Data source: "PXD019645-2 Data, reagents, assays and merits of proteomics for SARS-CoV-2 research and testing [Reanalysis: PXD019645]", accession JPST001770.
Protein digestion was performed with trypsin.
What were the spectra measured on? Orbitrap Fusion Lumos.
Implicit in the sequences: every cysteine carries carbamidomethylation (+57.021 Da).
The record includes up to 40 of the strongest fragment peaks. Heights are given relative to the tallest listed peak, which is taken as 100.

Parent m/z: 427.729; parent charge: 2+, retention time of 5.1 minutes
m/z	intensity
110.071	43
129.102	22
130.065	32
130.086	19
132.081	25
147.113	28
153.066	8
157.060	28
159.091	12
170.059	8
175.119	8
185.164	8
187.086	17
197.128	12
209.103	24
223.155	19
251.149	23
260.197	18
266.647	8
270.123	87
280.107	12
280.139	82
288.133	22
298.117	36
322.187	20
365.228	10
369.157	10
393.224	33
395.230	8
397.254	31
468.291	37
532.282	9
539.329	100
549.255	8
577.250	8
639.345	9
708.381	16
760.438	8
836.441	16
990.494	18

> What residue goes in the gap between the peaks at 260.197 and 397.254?
Subtraction gives 137.057, which matches the residue mass of histidine (H) (137.059).

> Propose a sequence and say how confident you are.
EWAAHIK
Probability correct: 99%

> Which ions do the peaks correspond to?
imm. H = 110.07 | y1-H2O = 129.10 | y1-NH3 = 130.09 | y1 = 147.11 | imm. W = 159.09 | int AH = 209.10 | int HI-CO = 223.16 | int HI = 251.15 | y2 = 260.20 | int AAH = 280.14 | a2 = 288.13 | b2-H2O = 298.12 | int AHI = 322.19 | b3-H2O = 369.16 | int AAHI = 393.22 | y3 = 397.25 | y4 = 468.29 | y5 = 539.33 | b5-H2O = 577.25 | y6-NH3 = 708.38